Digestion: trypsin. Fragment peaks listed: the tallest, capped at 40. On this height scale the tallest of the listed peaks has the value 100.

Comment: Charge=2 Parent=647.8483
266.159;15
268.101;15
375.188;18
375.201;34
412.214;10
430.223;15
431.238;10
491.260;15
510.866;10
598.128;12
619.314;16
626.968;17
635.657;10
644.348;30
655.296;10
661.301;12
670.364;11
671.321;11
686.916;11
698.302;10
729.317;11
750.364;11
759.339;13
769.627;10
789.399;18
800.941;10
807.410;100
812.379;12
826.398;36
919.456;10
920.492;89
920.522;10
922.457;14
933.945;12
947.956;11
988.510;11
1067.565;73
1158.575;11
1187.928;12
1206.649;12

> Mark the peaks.
y3 +FHK = 431.238; y5 +NV = 644.348; y6 +Y = 807.410; y7 +L = 920.492; y8 +F = 1067.565; b3 +NLF = 375.201; y2-H2O = 266.159

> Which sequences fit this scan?
- NLFLYNVFHK: 99%

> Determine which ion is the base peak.
The identity of the m/z 807.410 peak is y6: the last 6 residues (YNVFHK), charge 1+.

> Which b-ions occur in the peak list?
b3.